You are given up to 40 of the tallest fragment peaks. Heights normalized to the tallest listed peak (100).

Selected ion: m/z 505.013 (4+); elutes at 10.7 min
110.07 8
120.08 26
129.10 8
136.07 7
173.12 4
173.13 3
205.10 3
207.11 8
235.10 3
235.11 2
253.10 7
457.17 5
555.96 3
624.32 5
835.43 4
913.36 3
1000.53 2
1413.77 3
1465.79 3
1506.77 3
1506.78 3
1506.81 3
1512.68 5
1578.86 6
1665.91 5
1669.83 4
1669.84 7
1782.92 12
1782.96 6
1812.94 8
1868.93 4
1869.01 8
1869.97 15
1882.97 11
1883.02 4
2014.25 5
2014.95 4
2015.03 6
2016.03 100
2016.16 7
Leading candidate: FSLYKQLHRHHLHDAD
Certainty: very likely
Other possibilities: none close
Mods: none
Explained intensity: 31%
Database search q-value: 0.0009
From protein: Phospholipase D1 (PLD1, Q13393)
Protein's organism: Homo sapiens
Observed mass: 2016.023 Da
Order taken from the database: K5-L12, H13-D14, A15-D16
Interpreted peaks: y4 at 457.17, y12 at 1506.77, y13 at 1669.83, y13++ at 835.43, y14 at 1782.92, y15 at 1869.97, b2 at 235.11, b14 at 1812.94, b8-NH3 at 1000.53, a2 at 207.11, imm(H) at 110.07, imm(F) at 120.08, imm(Y) at 136.07

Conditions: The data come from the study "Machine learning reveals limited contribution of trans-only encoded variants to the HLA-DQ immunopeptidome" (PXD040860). The sample originates from Homo sapiens. Experimental condition: run type: fraction series; strain: IHW09063; material: HLA-homozygous B lymphoblastoid cells; medium: RPMI with 15% fetal bovine serum and sodium pyruvate; extract: HLA-DQ-bound peptides (SPVL3 antibody affinity eluate); fraction: RP-HPLC fraction 20. Note that the peptides were measured with no protease digestion. The instrument was TripleTOF 5600.